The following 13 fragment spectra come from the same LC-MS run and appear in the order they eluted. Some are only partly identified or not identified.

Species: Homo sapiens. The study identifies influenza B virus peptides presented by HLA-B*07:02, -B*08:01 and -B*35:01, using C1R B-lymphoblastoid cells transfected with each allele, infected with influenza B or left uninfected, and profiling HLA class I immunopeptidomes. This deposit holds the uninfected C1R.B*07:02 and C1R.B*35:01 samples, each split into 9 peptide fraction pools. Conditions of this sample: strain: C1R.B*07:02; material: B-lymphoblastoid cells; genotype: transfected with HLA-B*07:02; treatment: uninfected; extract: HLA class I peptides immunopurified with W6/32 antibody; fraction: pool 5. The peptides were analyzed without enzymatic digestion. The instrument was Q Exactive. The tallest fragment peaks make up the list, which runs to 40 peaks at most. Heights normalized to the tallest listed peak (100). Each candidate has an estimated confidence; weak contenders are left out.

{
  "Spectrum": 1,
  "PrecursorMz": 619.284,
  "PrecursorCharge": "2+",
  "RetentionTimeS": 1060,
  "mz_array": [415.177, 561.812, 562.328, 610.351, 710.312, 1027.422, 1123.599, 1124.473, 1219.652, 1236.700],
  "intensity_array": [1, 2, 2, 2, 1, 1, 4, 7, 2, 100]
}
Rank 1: IPNSHHHHQM (90%)
Marked peaks: y3+ 415.18, y8+ 1027.42, y9+ 1124.47

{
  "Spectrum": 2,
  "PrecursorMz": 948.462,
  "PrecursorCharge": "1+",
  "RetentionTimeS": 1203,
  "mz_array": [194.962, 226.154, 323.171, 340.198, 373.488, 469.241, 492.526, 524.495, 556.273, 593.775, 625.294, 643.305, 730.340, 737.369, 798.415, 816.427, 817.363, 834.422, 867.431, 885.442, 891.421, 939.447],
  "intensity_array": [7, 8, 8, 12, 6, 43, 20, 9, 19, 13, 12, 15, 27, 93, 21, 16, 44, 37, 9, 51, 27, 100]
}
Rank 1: NPKESSSSL (99%)
Marked peaks: internal-PK 226.15, b3+ 340.20, b4+ 469.24, b5+ 556.27, b6-H2O+ 625.29, b6+ 643.31, b7+ 730.34, y7+ 737.37, b8+ 817.36, y8+ 834.42

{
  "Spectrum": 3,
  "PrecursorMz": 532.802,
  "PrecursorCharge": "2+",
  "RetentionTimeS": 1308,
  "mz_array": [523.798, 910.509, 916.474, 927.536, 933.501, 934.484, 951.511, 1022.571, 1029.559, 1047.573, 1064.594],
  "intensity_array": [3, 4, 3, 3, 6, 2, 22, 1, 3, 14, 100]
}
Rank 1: HPRRGSLEL (90%)
Marked peaks: prec-H2O++ 523.80, y8-NH3+ 910.51, b8-NH3+ 916.47, y8+ 927.54, b8+ 933.50, prec+ 1064.59

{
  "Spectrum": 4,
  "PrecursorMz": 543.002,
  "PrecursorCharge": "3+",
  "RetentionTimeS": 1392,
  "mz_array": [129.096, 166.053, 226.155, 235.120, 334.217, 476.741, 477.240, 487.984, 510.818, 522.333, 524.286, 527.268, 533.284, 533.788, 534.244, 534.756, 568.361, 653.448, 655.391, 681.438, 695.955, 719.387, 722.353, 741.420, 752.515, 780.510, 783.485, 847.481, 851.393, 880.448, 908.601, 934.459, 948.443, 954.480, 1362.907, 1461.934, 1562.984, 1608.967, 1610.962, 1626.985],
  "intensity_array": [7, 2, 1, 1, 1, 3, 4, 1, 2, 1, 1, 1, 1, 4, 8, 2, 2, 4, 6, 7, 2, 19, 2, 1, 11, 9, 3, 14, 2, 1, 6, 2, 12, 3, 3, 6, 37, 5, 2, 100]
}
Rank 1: SPRKVIVKGGRIVAM(+15.99) (90%)
Marked peaks: y1+ 166.05, b5+ 568.36, a6+ 653.45, y7-CH4SO+ 655.39, b6+ 681.44, b13++ 695.96, y7+ 719.39, a7+ 752.52, b7+ 780.51, y8-CH4SO+ 783.49, y8+ 847.48, b8+ 908.60, b14+ 1461.93, prec+ 1626.99

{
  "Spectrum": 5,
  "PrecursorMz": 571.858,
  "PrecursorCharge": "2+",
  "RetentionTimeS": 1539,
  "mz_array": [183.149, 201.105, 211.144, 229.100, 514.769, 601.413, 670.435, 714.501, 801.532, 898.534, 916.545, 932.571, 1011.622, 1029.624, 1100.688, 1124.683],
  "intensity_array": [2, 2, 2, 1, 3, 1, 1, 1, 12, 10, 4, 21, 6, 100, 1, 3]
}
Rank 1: IPMSIRKGKL (99%)
Marked peaks: a2+ 183.15, internal-PM-CO 201.11, b2+ 211.14, internal-PM 229.10, y5+ 601.41, y6+ 714.50, y7+ 801.53, y8+ 932.57, b9+ 1011.62, y9+ 1029.62

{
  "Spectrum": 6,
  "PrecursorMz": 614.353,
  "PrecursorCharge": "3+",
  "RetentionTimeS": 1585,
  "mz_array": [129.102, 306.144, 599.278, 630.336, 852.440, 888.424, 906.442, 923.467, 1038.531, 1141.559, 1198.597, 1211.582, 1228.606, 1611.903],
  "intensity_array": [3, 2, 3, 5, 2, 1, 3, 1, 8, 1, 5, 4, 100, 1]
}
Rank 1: TKKLITHLKPHTFYN (60%) / another sequence or form (40%)
Marked peaks: y7-H2O+ 888.42, y7+ 906.44, y13+ 1611.90

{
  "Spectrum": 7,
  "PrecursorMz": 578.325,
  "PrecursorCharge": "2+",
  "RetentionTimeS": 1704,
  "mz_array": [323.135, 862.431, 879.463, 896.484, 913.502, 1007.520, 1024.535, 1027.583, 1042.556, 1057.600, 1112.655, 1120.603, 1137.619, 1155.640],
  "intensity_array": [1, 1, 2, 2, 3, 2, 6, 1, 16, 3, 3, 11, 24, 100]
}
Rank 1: QPNMRLRQL (90%)
Marked peaks: b3-NH3+ 323.14, b7-NH3+ 879.46, b7+ 896.48, y7-NH3+ 913.50, b8-NH3+ 1007.52, b8+ 1024.54, y8+ 1027.58, prec+ 1155.64

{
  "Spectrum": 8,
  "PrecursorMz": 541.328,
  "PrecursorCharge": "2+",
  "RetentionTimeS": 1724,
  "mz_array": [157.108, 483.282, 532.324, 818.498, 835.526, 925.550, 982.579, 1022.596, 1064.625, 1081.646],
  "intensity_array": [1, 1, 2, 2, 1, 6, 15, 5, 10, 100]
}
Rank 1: RPLAQLREV (50%) / RLPQIARLD (25%) / RLPPKSRID (15%)
Different peptides fit this precursor.
Marked peaks (first sequence): prec-H2O++ 532.32, b7-NH3+ 818.50, b7+ 835.53, y8+ 925.55, prec+ 1081.65

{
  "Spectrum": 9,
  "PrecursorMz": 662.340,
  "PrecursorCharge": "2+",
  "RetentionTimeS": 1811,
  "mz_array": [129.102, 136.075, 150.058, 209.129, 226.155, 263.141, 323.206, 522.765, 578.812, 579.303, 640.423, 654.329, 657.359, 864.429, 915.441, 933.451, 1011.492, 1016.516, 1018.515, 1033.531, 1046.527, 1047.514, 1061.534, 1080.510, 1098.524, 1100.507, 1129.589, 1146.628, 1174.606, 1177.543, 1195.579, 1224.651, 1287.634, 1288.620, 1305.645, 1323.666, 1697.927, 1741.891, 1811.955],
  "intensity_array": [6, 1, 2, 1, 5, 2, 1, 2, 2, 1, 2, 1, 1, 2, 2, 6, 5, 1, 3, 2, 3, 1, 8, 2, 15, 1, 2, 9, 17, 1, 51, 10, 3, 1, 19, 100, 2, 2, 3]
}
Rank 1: KPSFTRENTLM (99%)
Marked peaks: y1+ 150.06, b2-NH3+ 209.13, b2+ 226.16, y2+ 263.14, b9-NH3++ 522.77, b10-H2O++ 578.81, b10-NH3++ 579.30, y7+ 864.43, y8+ 1011.49, b9+ 1061.53, y9-H2O+ 1080.51, y9+ 1098.52, a10+ 1146.63, b10+ 1174.61, y10+ 1195.58, prec+ 1323.67

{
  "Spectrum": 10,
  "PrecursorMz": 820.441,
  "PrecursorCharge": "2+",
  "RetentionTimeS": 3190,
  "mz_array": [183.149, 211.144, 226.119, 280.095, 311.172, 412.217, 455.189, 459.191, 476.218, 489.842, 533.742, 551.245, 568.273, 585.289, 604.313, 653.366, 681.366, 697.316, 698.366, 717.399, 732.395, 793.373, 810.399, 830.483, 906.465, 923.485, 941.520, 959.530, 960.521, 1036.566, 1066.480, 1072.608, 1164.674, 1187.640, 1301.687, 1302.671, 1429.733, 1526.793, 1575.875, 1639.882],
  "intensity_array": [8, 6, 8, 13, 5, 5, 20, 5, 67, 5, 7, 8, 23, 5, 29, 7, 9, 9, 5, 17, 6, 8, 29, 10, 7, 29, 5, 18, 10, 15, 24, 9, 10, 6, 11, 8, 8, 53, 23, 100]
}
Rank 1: LPQNDIEILKPVNM(+15.99) (99%)
Marked peaks: a2+ 183.15, b2+ 211.14, internal-PQ 226.12, y2+ 280.10, internal-PVN 311.17, y4-CH4SO+ 412.22, internal-PQND 455.19, y4-NH3+ 459.19, y4+ 476.22, b5-NH3+ 551.25, b5+ 568.27, y5+ 604.31, a6+ 653.37, b6+ 681.37, internal-PQNDIE 697.32, y6+ 717.40, b7-NH3+ 793.37, b7+ 810.40, y7+ 830.48, b8-NH3+ 906.47, b8+ 923.49, y8-H2O+ 941.52, y8+ 959.53, b9+ 1036.57, y9+ 1072.61, b10+ 1164.67, y10+ 1187.64, y11+ 1301.69, y12+ 1429.73, y13+ 1526.79, prec+ 1639.88

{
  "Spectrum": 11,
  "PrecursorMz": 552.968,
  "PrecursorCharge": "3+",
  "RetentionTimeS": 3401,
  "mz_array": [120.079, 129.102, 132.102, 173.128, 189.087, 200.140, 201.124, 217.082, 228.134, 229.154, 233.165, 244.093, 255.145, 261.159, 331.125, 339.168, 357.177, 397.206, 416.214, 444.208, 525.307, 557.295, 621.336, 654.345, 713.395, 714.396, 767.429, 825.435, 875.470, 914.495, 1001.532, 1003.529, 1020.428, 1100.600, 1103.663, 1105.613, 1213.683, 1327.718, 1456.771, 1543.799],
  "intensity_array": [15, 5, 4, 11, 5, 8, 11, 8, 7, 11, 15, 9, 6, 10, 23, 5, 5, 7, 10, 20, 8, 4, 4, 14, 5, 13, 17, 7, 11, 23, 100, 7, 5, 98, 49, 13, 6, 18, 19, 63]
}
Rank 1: ISENIVSFIEKSYK (99%)
Marked peaks: imm. F 120.08, y1-H2O+ 129.10, a2+ 173.13, internal-SE-CO 189.09, internal-NI-CO 200.14, b2+ 201.12, internal-SE 217.08, internal-NI 228.13, internal-FI-CO 233.17, internal-EN 244.09, internal-FI 261.16, internal-SEN 331.13, internal-ENI-H2O 339.17, internal-ENI 357.18, y3+ 397.21, a4+ 416.21, b4+ 444.21, y4+ 525.31, b5+ 557.30, y5+ 654.35, y6+ 767.43, y7+ 914.50, y8+ 1001.53, y9+ 1100.60, y10+ 1213.68, y11+ 1327.72, y12+ 1456.77, y13+ 1543.80

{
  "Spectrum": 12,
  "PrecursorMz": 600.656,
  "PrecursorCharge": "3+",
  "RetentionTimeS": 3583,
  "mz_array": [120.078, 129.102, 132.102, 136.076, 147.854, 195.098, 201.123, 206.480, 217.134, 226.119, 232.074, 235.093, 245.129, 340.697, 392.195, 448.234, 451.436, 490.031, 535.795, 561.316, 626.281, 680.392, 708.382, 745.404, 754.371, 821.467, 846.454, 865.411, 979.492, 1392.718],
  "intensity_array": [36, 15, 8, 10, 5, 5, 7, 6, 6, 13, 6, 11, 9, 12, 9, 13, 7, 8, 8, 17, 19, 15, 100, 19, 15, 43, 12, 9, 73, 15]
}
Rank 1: GPHGVLFLPQKPFFTD (90%)
Marked peaks: imm. F 120.08, internal-PF-CO 217.13, internal-PQ 226.12, y2+ 235.09, internal-PF 245.13, internal-PFF 392.20, b5+ 448.23, b6+ 561.32, y5+ 626.28, a7+ 680.39, b7+ 708.38, internal-PQKPFF 745.40, y6+ 754.37, b8+ 821.47, y7-NH3+ 865.41, y8+ 979.49

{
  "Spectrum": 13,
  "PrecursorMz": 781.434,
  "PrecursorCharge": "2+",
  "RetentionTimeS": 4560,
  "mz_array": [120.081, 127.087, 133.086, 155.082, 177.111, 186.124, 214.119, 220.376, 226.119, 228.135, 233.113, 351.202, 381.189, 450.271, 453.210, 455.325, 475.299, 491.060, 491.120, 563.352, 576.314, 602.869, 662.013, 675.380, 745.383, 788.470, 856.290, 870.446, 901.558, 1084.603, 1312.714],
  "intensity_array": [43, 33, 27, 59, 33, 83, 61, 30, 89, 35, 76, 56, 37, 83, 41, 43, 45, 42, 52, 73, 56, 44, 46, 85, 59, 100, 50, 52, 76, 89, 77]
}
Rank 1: GPAPGPVVLLNSLNVD (90%)
Marked peaks: a2+ 127.09, b2+ 155.08, internal-NV-CO 186.12, internal-NV 214.12, b3+ 226.12, internal-LN 228.14, y2+ 233.11, internal-PGPV 351.20, internal-PGPVV 450.27, internal-PGPVVL 563.35, b7+ 576.31, b8+ 675.38, b9+ 788.47, y8-NH3+ 870.45, b10+ 901.56, b12-H2O+ 1084.60, b14-NH3+ 1312.71